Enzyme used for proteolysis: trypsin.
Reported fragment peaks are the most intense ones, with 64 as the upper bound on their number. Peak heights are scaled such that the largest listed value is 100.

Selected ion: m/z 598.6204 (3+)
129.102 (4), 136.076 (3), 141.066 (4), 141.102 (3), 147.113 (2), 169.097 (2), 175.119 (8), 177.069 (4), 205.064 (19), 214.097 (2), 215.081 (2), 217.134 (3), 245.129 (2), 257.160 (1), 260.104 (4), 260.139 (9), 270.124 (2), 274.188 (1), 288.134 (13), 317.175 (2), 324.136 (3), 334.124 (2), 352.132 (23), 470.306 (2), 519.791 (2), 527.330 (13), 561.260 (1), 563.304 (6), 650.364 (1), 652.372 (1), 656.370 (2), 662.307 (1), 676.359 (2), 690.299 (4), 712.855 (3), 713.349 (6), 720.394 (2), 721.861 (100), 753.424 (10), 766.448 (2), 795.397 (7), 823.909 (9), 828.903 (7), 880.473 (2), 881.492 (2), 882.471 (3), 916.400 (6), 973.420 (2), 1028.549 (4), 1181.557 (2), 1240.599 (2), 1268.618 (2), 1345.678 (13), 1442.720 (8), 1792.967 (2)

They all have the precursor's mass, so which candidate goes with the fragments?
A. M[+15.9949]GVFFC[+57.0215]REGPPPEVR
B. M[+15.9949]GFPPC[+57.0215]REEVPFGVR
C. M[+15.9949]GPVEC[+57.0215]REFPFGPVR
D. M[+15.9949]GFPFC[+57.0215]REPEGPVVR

D
The number of matched b and y ions is 5 for A, 9 for B, 5 for C and 15 for D.

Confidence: 0.99
Peaks accounted for:
  175.119 y1
  274.188 y2
  470.306 y4
  527.330 y5
  656.370 y6
  753.424 y7
  882.471 y8
  519.791 y9++
  1345.678 y11
  1442.720 y12
  721.861 y12++
  795.397 y13++
  823.909 y14++
  205.064 b2
  352.132 b3
  257.160 y2-NH3
  712.855 y12-H2O++
  713.349 y12-NH3++
  141.066 b2-CH4SO
  288.134 b3-CH4SO
  334.124 b3-H2O
  177.069 a2
  324.136 a3
  217.134 FP-CO internal
  245.129 FP internal
  561.260 PFC[+57.0215]R internal
  690.299 PFC[+57.0215]RE internal